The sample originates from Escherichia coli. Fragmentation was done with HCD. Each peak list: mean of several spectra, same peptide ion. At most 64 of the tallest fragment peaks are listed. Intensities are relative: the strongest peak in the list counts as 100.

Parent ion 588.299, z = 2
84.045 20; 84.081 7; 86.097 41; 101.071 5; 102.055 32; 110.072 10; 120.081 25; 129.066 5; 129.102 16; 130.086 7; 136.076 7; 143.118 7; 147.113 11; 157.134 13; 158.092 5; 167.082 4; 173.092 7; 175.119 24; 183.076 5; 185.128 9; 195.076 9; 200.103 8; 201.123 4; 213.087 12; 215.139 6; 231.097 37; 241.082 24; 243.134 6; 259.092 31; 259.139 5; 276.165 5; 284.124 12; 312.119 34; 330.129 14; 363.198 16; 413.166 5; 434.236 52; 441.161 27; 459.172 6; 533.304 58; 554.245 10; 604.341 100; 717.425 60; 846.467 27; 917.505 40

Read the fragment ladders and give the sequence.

The 2+ precursor ion, m/z 588.299, has neutral mass 1174.583 Da.

y series, read from the C-terminus, starting from water plus a proton (19.018):
y1 175.119: +156.101 = R
y2 276.165: +101.046 = T
y3 363.198: +87.033 = S
y4 434.236: +71.038 = A
y5 533.304: +99.068 = V
y6 604.341: +71.037 = A
y7 717.425: +113.084 = L/I
y8 846.467: +129.042 = E
y9 917.505: +71.038 = A
MH+ - last y ion: 258.09 = a mass that would fit E + E

Start at 1.007 (a proton) and follow the b series from the N-terminus:
b2 259.092: +258.085 = a mass that would fit E + E
b3 330.129: +71.037 = A
b4 459.172: +129.043 = E

So far the sequence reads <258.085>AELAVASTR, with masses in place of the unread parts. L stands for leucine or isoleucine, which have the same mass.

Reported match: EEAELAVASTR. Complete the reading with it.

Gap 258.085 -> EE (258.085)
Total: 1174.583 Da calculated, 1174.583 Da from the precursor.

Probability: 99%
Peak assignments: E-H2O immonium at 84.045, L/I immonium at 86.097, a1 at 102.055, int. LA-CO at 157.134, y1-NH3 at 158.092, y1 at 175.119, int. LA at 185.128, int. EL-CO at 215.139, a2 at 231.097, b2-H2O at 241.082, int. EL at 243.134, b2 at 259.092, y2-NH3 at 259.139, y2 at 276.165, b3-H2O at 312.119, b3 at 330.129, y3 at 363.198, y4 at 434.236, b4-H2O at 441.161, b4 at 459.172, y5 at 533.304, b5-H2O at 554.245, y6 at 604.341, y7 at 717.425, y8 at 846.467, y9 at 917.505